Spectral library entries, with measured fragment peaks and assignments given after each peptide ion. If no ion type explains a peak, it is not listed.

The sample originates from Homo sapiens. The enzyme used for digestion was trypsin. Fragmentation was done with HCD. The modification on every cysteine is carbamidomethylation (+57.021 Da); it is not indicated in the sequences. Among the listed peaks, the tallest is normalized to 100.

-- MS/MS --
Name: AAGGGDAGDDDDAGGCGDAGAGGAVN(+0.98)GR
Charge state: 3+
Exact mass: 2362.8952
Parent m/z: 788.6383
• mz[175.1189]=10.4 "y1"
• mz[186.0873]=4.6 "internal AGG"
• mz[232.1403]=50.0 "y2"
• mz[244.0932]=4.9 "internal GDA"
• mz[330.1405]=3.8 "y3-NH3"
• mz[333.0857]=12.9 "internal CGD"
• mz[347.1678]=13.3 "y3"
• mz[390.1105]=3.8 "internal GCGD"
• mz[411.1628]=12.3 "b6-H2O"
• mz[429.1734]=10.7 "b6"
• mz[446.2351]=16.0 "y4"
• mz[500.2116]=12.2 "b7"
• mz[574.2934]=18.2 "y6"
• mz[631.3170]=100.0 "y7"
• mz[672.2597]=4.9 "b9"
• mz[702.3550]=28.1 "y8"
• mz[759.3727]=97.9 "y9"
• mz[782.6339]=16.6 "prec-H2O 3+"
• mz[830.4155]=34.6 "y10"
• mz[945.4342]=13.5 "y11"
• mz[1002.4613]=23.4 "y12"
• mz[1017.3318]=15.3 "b12"
• mz[1070.3666]=15.7 "b13-H2O"
• mz[1088.3696]=12.2 "b13"
• mz[1145.3995]=4.9 "b14"
• mz[1184.4144]=4.0 "b15-H2O"
• mz[1202.4159]=5.4 "b15"
Match confidence: 0.99